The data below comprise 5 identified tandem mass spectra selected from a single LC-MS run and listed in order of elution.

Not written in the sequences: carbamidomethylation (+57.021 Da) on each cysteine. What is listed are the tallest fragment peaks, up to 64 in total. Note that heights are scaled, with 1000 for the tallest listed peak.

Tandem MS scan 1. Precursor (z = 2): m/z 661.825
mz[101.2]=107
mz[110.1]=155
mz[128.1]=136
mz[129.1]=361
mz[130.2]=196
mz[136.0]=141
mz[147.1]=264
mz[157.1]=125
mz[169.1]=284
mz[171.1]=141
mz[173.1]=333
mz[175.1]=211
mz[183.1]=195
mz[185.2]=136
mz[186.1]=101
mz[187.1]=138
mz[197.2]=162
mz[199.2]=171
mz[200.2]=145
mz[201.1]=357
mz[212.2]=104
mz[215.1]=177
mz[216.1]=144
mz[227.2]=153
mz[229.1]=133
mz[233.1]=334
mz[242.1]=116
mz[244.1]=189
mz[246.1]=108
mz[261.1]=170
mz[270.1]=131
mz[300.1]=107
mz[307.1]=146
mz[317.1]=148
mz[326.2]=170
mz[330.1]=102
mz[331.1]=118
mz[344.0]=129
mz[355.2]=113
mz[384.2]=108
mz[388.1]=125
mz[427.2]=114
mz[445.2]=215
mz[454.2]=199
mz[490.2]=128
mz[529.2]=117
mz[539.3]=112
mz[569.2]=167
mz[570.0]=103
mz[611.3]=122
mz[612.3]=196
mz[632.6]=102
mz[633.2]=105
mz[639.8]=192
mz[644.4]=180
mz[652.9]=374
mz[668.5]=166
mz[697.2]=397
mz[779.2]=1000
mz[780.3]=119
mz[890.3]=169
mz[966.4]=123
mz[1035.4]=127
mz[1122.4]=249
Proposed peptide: VTSGAQPLDFCK
Chance of being right: 99%
Bonds covered: 8 of 11; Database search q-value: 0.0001
Ion assignments:
mz[101.2]=107 = none
mz[110.1]=155 = none
mz[128.1]=136 = none
mz[129.1]=361 = y1-H2O
mz[130.2]=196 = none
mz[136.0]=141 = none
mz[147.1]=264 = y1
mz[157.1]=125 = none
mz[169.1]=284 = none
mz[171.1]=141 = none
mz[173.1]=333 = a2
mz[175.1]=211 = none
mz[183.1]=195 = b2-H2O
mz[185.2]=136 = none
mz[186.1]=101 = none
mz[187.1]=138 = none
mz[197.2]=162 = none
mz[199.2]=171 = none
mz[200.2]=145 = none
mz[201.1]=357 = b2
mz[212.2]=104 = none
mz[215.1]=177 = none
mz[216.1]=144 = none
mz[227.2]=153 = none
mz[229.1]=133 = none
mz[233.1]=334 = none
mz[242.1]=116 = none
mz[244.1]=189 = none
mz[246.1]=108 = none
mz[261.1]=170 = none
mz[270.1]=131 = b3-H2O
mz[300.1]=107 = none
mz[307.1]=146 = y2
mz[317.1]=148 = a4
mz[326.2]=170 = none
mz[330.1]=102 = none
mz[331.1]=118 = none
mz[344.0]=129 = none
mz[355.2]=113 = none
mz[384.2]=108 = none
mz[388.1]=125 = a5
mz[427.2]=114 = none
mz[445.2]=215 = none
mz[454.2]=199 = y3
mz[490.2]=128 = none
mz[529.2]=117 = none
mz[539.3]=112 = none
mz[569.2]=167 = y4
mz[570.0]=103 = none
mz[611.3]=122 = none
mz[612.3]=196 = y11^2+
mz[632.6]=102 = none
mz[633.2]=105 = none
mz[639.8]=192 = none
mz[644.4]=180 = none
mz[652.9]=374 = p-H2O^2+
mz[668.5]=166 = none
mz[697.2]=397 = none
mz[779.2]=1000 = y6
mz[780.3]=119 = y6 13C
mz[890.3]=169 = y7-NH3
mz[966.4]=123 = none
mz[1035.4]=127 = y9
mz[1122.4]=249 = y10

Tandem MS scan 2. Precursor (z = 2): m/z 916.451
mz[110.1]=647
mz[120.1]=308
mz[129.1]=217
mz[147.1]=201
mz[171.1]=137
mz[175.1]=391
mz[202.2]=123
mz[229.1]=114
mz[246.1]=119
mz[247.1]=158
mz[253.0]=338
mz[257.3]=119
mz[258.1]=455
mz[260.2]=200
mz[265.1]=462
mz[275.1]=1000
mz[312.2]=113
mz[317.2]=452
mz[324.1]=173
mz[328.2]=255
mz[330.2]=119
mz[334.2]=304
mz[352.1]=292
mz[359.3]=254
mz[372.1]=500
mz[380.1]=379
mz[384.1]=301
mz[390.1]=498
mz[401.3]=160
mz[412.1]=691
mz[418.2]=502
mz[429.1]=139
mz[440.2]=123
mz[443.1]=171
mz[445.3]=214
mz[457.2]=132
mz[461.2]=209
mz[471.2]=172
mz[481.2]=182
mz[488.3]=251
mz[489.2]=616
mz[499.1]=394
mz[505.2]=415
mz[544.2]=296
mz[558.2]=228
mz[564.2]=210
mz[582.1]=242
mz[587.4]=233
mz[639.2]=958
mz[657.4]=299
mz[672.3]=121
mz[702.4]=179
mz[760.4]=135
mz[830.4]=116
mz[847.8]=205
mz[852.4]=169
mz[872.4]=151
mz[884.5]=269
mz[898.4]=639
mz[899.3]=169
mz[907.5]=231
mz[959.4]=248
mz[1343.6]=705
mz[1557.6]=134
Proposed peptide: HHDVPATDEETQALLR
Chance of being right: 99%
Bonds covered: 9 of 15; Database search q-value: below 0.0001
Ion assignments:
mz[110.1]=647 = none
mz[120.1]=308 = none
mz[129.1]=217 = none
mz[147.1]=201 = none
mz[171.1]=137 = none
mz[175.1]=391 = y1
mz[202.2]=123 = none
mz[229.1]=114 = none
mz[246.1]=119 = none
mz[247.1]=158 = a2
mz[253.0]=338 = none
mz[257.3]=119 = none
mz[258.1]=455 = none
mz[260.2]=200 = none
mz[265.1]=462 = none
mz[275.1]=1000 = b2
mz[312.2]=113 = none
mz[317.2]=452 = none
mz[324.1]=173 = none
mz[328.2]=255 = none
mz[330.2]=119 = none
mz[334.2]=304 = none
mz[352.1]=292 = none
mz[359.3]=254 = none
mz[372.1]=500 = b3-H2O
mz[380.1]=379 = none
mz[384.1]=301 = none
mz[390.1]=498 = b3
mz[401.3]=160 = y3
mz[412.1]=691 = none
mz[418.2]=502 = none
mz[429.1]=139 = none
mz[440.2]=123 = none
mz[443.1]=171 = none
mz[445.3]=214 = none
mz[457.2]=132 = none
mz[461.2]=209 = a4
mz[471.2]=172 = b4-H2O
mz[481.2]=182 = none
mz[488.3]=251 = none
mz[489.2]=616 = b4
mz[499.1]=394 = none
mz[505.2]=415 = none
mz[544.2]=296 = none
mz[558.2]=228 = a5
mz[564.2]=210 = none
mz[582.1]=242 = none
mz[587.4]=233 = none
mz[639.2]=958 = b6-H2O
mz[657.4]=299 = b6
mz[672.3]=121 = none
mz[702.4]=179 = none
mz[760.4]=135 = none
mz[830.4]=116 = y7
mz[847.8]=205 = y15^2+
mz[852.4]=169 = none
mz[872.4]=151 = none
mz[884.5]=269 = none
mz[898.4]=639 = none
mz[899.3]=169 = none
mz[907.5]=231 = p-H2O^2+
mz[959.4]=248 = y8
mz[1343.6]=705 = y12
mz[1557.6]=134 = y14

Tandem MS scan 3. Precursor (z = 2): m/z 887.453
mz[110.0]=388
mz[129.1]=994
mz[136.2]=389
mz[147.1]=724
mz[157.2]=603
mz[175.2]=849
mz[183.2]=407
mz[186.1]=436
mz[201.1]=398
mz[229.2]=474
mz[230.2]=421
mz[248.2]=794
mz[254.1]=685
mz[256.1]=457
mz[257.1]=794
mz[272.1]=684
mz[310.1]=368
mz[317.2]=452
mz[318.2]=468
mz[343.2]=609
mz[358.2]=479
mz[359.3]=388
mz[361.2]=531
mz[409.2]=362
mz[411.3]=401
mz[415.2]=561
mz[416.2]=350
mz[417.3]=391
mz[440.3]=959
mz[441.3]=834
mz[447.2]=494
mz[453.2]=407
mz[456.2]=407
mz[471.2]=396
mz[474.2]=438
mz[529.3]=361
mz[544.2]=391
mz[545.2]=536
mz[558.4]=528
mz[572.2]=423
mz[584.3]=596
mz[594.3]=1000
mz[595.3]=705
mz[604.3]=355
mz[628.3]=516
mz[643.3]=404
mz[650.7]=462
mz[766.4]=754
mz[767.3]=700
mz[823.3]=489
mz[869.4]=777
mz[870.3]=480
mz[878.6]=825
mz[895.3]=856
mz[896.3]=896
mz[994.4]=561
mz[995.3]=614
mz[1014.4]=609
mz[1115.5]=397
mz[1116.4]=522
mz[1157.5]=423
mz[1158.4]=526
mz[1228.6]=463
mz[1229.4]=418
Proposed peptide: YAAEHATDEQIALLTK
Chance of being right: 99%
Bonds covered: 8 of 15; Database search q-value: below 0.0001
Ion assignments:
mz[110.0]=388 = imm(H)
mz[129.1]=994 = y1-H2O
mz[136.2]=389 = none
mz[147.1]=724 = y1
mz[157.2]=603 = none
mz[175.2]=849 = none
mz[183.2]=407 = none
mz[186.1]=436 = none
mz[201.1]=398 = none
mz[229.2]=474 = none
mz[230.2]=421 = none
mz[248.2]=794 = y2
mz[254.1]=685 = none
mz[256.1]=457 = none
mz[257.1]=794 = none
mz[272.1]=684 = none
mz[310.1]=368 = none
mz[317.2]=452 = none
mz[318.2]=468 = none
mz[343.2]=609 = none
mz[358.2]=479 = none
mz[359.3]=388 = none
mz[361.2]=531 = y3
mz[409.2]=362 = none
mz[411.3]=401 = none
mz[415.2]=561 = none
mz[416.2]=350 = none
mz[417.3]=391 = none
mz[440.3]=959 = none
mz[441.3]=834 = none
mz[447.2]=494 = none
mz[453.2]=407 = none
mz[456.2]=407 = none
mz[471.2]=396 = none
mz[474.2]=438 = y4
mz[529.3]=361 = none
mz[544.2]=391 = none
mz[545.2]=536 = y5
mz[558.4]=528 = none
mz[572.2]=423 = b5
mz[584.3]=596 = none
mz[594.3]=1000 = none
mz[595.3]=705 = none
mz[604.3]=355 = none
mz[628.3]=516 = none
mz[643.3]=404 = b6
mz[650.7]=462 = none
mz[766.4]=754 = none
mz[767.3]=700 = none
mz[823.3]=489 = none
mz[869.4]=777 = none
mz[870.3]=480 = none
mz[878.6]=825 = p-H2O^2+
mz[895.3]=856 = none
mz[896.3]=896 = none
mz[994.4]=561 = none
mz[995.3]=614 = none
mz[1014.4]=609 = none
mz[1115.5]=397 = none
mz[1116.4]=522 = b10
mz[1157.5]=423 = none
mz[1158.4]=526 = none
mz[1228.6]=463 = none
mz[1229.4]=418 = none

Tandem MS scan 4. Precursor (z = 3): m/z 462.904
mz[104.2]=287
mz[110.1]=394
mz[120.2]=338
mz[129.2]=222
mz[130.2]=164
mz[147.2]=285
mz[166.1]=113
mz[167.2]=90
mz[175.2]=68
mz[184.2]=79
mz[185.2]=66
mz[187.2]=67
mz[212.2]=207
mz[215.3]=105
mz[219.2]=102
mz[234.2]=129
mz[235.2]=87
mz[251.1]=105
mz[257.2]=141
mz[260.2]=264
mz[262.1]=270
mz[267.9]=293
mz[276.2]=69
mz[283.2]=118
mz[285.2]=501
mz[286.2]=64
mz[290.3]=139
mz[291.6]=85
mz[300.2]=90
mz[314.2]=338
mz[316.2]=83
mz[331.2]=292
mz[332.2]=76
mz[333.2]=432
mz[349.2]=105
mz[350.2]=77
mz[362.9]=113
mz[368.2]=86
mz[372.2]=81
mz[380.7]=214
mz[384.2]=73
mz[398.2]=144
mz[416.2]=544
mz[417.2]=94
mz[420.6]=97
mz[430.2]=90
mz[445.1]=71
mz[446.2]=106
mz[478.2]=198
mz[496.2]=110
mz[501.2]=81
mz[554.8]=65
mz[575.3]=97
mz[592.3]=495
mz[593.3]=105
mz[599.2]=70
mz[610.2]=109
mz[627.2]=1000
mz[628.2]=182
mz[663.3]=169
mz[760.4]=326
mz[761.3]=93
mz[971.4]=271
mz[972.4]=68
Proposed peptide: MFHPNPANFALK
Chance of being right: 99%
Bonds covered: 10 of 11; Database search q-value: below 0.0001; Taxon: Salmonella phage
Ion assignments:
mz[104.2]=287 = none
mz[110.1]=394 = imm(H)
mz[120.2]=338 = imm(F)
mz[129.2]=222 = none
mz[130.2]=164 = none
mz[147.2]=285 = y1
mz[166.1]=113 = y3^2+
mz[167.2]=90 = none
mz[175.2]=68 = none
mz[184.2]=79 = none
mz[185.2]=66 = none
mz[187.2]=67 = none
mz[212.2]=207 = none
mz[215.3]=105 = none
mz[219.2]=102 = none
mz[234.2]=129 = none
mz[235.2]=87 = none
mz[251.1]=105 = a2
mz[257.2]=141 = b4^2+
mz[260.2]=264 = y2
mz[262.1]=270 = none
mz[267.9]=293 = none
mz[276.2]=69 = none
mz[283.2]=118 = none
mz[285.2]=501 = none
mz[286.2]=64 = none
mz[290.3]=139 = none
mz[291.6]=85 = none
mz[300.2]=90 = none
mz[314.2]=338 = b5^2+
mz[316.2]=83 = none
mz[331.2]=292 = y3
mz[332.2]=76 = none
mz[333.2]=432 = none
mz[349.2]=105 = none
mz[350.2]=77 = none
mz[362.9]=113 = b6^2+
mz[368.2]=86 = none
mz[372.2]=81 = none
mz[380.7]=214 = y7^2+
mz[384.2]=73 = none
mz[398.2]=144 = b7^2+ or b3-H2O
mz[416.2]=544 = b3
mz[417.2]=94 = b3 13C
mz[420.6]=97 = none
mz[430.2]=90 = none
mz[445.1]=71 = none
mz[446.2]=106 = b8-H2O^2+
mz[478.2]=198 = y4
mz[496.2]=110 = none
mz[501.2]=81 = none
mz[554.8]=65 = y10^2+
mz[575.3]=97 = y5-NH3
mz[592.3]=495 = y5
mz[593.3]=105 = y5 13C
mz[599.2]=70 = a5
mz[610.2]=109 = b5-NH3
mz[627.2]=1000 = b5
mz[628.2]=182 = none
mz[663.3]=169 = y6
mz[760.4]=326 = y7
mz[761.3]=93 = y7 13C
mz[971.4]=271 = y9
mz[972.4]=68 = y9 13C

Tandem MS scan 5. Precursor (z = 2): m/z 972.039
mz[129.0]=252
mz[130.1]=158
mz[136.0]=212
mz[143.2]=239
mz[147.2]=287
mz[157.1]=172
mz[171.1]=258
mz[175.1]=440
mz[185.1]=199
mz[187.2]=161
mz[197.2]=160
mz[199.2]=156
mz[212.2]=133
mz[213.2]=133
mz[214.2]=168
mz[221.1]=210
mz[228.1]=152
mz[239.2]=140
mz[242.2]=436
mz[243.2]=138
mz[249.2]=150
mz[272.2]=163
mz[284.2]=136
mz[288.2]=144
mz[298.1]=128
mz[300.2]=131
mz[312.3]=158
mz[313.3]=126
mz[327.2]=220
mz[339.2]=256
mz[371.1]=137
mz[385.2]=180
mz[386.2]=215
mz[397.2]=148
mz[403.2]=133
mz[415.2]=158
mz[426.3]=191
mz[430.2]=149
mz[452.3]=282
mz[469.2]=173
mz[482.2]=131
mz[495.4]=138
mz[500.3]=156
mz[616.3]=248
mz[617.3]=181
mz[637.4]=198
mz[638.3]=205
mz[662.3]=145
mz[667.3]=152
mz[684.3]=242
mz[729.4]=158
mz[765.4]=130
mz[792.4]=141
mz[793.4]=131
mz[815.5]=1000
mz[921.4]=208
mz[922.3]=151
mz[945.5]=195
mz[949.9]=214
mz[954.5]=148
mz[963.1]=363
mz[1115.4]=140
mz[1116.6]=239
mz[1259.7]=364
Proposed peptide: VVDTLRPQIGVAIENYR
Chance of being right: 99%
Bonds covered: 8 of 16; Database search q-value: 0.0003; Taxon: Salmonella phage
Ion assignments:
mz[129.0]=252 = none
mz[130.1]=158 = none
mz[136.0]=212 = imm(Y)
mz[143.2]=239 = none
mz[147.2]=287 = none
mz[157.1]=172 = y1-H2O
mz[171.1]=258 = a2
mz[175.1]=440 = y1
mz[185.1]=199 = none
mz[187.2]=161 = none
mz[197.2]=160 = none
mz[199.2]=156 = b2
mz[212.2]=133 = none
mz[213.2]=133 = none
mz[214.2]=168 = none
mz[221.1]=210 = none
mz[228.1]=152 = none
mz[239.2]=140 = none
mz[242.2]=436 = none
mz[243.2]=138 = none
mz[249.2]=150 = none
mz[272.2]=163 = none
mz[284.2]=136 = none
mz[288.2]=144 = none
mz[298.1]=128 = none
mz[300.2]=131 = none
mz[312.3]=158 = none
mz[313.3]=126 = none
mz[327.2]=220 = none
mz[339.2]=256 = none
mz[371.1]=137 = none
mz[385.2]=180 = none
mz[386.2]=215 = none
mz[397.2]=148 = b4-H2O
mz[403.2]=133 = none
mz[415.2]=158 = b4
mz[426.3]=191 = none
mz[430.2]=149 = none
mz[452.3]=282 = y3
mz[469.2]=173 = none
mz[482.2]=131 = none
mz[495.4]=138 = none
mz[500.3]=156 = a5
mz[616.3]=248 = none
mz[617.3]=181 = none
mz[637.4]=198 = none
mz[638.3]=205 = none
mz[662.3]=145 = none
mz[667.3]=152 = b6-NH3
mz[684.3]=242 = b6
mz[729.4]=158 = none
mz[765.4]=130 = y6
mz[792.4]=141 = none
mz[793.4]=131 = none
mz[815.5]=1000 = y14^2+
mz[921.4]=208 = y8
mz[922.3]=151 = y8 13C
mz[945.5]=195 = none
mz[949.9]=214 = none
mz[954.5]=148 = none
mz[963.1]=363 = p-H2O^2+
mz[1115.4]=140 = none
mz[1116.6]=239 = none
mz[1259.7]=364 = y11

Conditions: Source species: Salmonella phage SPN3US. Sample conditions: material: cells; medium: M9CA medium with glucose. The proteins were cleaved with trypsin. Instrument | Orbitrap Fusion Lumos. MS2 resolution: low (0.5 m/z tolerance).